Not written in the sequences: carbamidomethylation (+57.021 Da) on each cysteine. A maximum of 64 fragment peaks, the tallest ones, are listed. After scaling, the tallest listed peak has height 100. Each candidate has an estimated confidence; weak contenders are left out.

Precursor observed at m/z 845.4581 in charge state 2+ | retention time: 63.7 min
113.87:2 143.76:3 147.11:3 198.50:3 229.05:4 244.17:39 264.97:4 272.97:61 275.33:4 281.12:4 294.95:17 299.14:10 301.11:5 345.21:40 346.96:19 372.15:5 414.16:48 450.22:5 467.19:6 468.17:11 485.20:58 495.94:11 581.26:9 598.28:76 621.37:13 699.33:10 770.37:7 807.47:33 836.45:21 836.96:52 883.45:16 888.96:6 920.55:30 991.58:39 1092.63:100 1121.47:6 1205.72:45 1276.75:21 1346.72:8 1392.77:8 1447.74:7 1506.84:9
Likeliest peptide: PSNDAITALSVYLTPK
Reliability: confident, 99%
Chemical formula: C76H124N18O25
Backbone bonds with an ion: 11 of 15
Protein: BTB/POZ domain-containing protein KCTD3 (KCTD3, Q9Y597)
Location: 363-378
Organism: Homo sapiens
Neutral mass: 1688.902 Da
Residues the ladder does not order: P1-N3, S10-V11, Y12-L13
Fragment assignments: 147.11 is y1; 244.17 is y2; 281.12 is b3-H2O; 299.14 is b3; 301.11 is internal NDA; 345.21 is y3; 414.16 is b4; 467.19 is b5-H2O; 468.17 is b5-NH3; 485.20 is b5; 581.26 is b6-NH3; 598.28 is b6; 621.37 is y5; 699.33 is b7; 770.37 is b8; 807.47 is y7; 836.45 is p-H2O(2+); 883.45 is b9; 920.55 is y8; 991.58 is y9; 1092.63 is y10; 1205.72 is y11; 1276.75 is y12

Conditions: This one is from Homo sapiens. The fragmentation method was HCD.